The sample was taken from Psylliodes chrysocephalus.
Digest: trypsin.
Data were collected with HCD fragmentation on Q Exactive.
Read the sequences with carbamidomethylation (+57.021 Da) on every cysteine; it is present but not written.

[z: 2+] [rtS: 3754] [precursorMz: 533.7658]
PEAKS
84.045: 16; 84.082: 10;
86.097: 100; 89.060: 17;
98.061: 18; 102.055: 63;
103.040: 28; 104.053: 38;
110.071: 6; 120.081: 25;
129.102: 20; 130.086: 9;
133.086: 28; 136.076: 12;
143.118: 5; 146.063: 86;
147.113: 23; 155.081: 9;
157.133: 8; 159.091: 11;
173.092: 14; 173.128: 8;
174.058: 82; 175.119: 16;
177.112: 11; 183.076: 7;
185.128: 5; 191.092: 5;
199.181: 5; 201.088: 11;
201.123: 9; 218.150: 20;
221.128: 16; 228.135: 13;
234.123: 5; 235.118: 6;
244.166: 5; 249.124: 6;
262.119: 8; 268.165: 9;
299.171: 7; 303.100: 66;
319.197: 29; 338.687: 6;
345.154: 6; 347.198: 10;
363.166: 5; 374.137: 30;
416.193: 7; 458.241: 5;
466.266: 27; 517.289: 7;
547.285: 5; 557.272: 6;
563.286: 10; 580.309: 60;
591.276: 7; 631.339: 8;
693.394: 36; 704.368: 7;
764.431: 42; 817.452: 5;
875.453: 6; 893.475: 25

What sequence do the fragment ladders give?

For precursor m/z 533.7658 and charge 2+: neutral mass 1065.517 Da.

y ladder, read from the C-terminal end, beginning with water plus a proton (19.018):
y1 147.113: +128.095 = K
y2 218.150: +71.037 = A
y3 319.197: +101.047 = T
y4 466.266: +147.069 = F
y5 580.309: +114.043 = N
y6 693.394: +113.085 = L/I
y7 764.431: +71.037 = A
y8 893.475: +129.044 = E
Last y ion to whole peptide (MH+): 173.05 = M with the terminal +42.01

Reading from the N-terminal end, the b series starts at a proton (1.007):
b1 174.058: +173.051 = M with the terminal +42.01
b2 303.100: +129.042 = E
b3 374.137: +71.037 = A

With a calculated mass of 1065.516 Da, [+42.0106]-MEAINFTAK is the matched peptide. The mass differences alone cannot distinguish L from I.

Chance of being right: 99%
Interpreted peaks: 84.045 imm. E-H2O, 84.082 imm. K-NH3, 86.097 imm. L/I, 102.055 imm. E, 104.053 imm. M, 120.081 imm. F, 129.102 y1-H2O, 130.086 y1-NH3, 146.063 a1, 147.113 y1, 155.081 int. TA-H2O, 157.133 int. AI-CO, 173.092 int. TA, 174.058 b1, 183.076 int. EA-H2O, 185.128 int. AI, 201.088 int. EA, 201.123 y2-NH3, 218.150 y2, 221.128 int. FT-CO, 228.135 int. IN, 234.123 int. NF-CO, 249.124 int. FT, 262.119 int. NF, 299.171 int. AIN, 303.100 b2, 319.197 y3, 338.687 y6-NH3++, 345.154 int. NFT-H2O, 347.198 y6++, 363.166 int. NFT, 374.137 b3, 466.266 y4, 563.286 y5-NH3, 580.309 y5, 693.394 y6, 764.431 y7, 893.475 y8